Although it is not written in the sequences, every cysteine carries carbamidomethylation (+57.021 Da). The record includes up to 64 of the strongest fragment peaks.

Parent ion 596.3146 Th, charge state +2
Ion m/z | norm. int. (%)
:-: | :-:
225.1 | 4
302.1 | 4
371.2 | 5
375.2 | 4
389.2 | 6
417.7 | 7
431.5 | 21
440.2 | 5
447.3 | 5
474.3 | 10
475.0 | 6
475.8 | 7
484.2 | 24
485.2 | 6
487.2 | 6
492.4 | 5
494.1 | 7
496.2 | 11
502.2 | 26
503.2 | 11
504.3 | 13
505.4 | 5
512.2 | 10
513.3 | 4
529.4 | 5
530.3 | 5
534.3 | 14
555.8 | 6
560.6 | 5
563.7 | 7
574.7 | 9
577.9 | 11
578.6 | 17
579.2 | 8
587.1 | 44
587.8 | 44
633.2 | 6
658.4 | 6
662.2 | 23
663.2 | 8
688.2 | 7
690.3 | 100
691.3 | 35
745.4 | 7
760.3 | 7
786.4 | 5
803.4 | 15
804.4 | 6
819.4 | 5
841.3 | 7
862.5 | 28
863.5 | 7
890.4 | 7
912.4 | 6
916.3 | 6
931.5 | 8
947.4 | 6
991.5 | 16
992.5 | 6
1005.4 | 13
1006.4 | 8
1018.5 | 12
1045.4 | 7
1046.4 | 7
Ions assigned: a(3) 302.1, a(4) 389.2, y(4) 447.3, y(9)²⁺ 496.2, a(5) 502.2, b(5)-H2O 512.2, b(5)-H2O+i 513.3, b(5) 530.3, y(5) 534.3, prec-H2O²⁺ 587.1, b(6) 658.4, y(6) 662.2, y(6)+i 663.2, b(7) 745.4, y(8) 862.5, y(8)+i 863.5, y(9) 991.5, y(9)+i 992.5, b(10) 1045.4
Candidates:
* SLESIQSSNVK (very high, 99%)
Mods: none; Error: +0.3 ppm; Explained intensity: 31%; Cleavages seen: 6 of 10; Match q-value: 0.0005; Protein: Major facilitator superfamily (MFS) profile domain-containing protein (KP509_09G033900, A0A8T2U9I4); Protein positions: 339-349; Organism: Ceratopteris richardii

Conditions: This sample is of Ceratopteris richardii origin. Cleaved with trypsin. Acquired on Orbitrap Fusion. The fragment scans are low resolution (about ±0.5 m/z).